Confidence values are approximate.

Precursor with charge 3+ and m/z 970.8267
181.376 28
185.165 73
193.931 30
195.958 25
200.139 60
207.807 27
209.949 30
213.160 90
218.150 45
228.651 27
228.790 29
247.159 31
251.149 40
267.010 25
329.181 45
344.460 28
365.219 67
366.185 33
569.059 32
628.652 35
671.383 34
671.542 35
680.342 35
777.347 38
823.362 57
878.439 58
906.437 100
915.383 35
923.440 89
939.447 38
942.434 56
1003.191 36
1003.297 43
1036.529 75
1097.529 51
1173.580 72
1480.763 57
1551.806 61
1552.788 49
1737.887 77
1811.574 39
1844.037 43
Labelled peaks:
y2 +AK 218.150
y3 +F 365.219
y8 923.440
y9 +I 1036.529
y10 +H 1173.580
y11(2+) +W 680.342
b2 +VL 213.160
b14 1480.763
b15 +A 1551.806
b16 +W 1737.887
y2-H2O 200.139
y8-NH3 906.437
a2 185.165
internal-HI 251.149
Proposed peptides:
* VLIATDPDREGEAIAWHISNEIDFAK | 0.90
Molecular formula: C130H200N34O42 | Monoisotopic mass: 2909.4559 Da | Error: +0.8 ppm | Bond coverage: 8 of 25 | From protein: DNA topoisomerase 1 (topA, Q8KGB3) | Protein's organism: Chlorobaculum tepidum

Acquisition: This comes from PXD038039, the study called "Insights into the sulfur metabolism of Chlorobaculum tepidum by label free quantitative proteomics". The sample material stems from Chlorobaculum tepidum TLS. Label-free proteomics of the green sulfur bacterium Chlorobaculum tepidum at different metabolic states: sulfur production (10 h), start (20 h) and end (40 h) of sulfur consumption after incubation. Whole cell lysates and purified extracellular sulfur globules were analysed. Recorded for this sample: material: whole cell lysate; time: 40 hours post incubation. Cleavage enzyme: trypsin. Fragmentation used: HCD.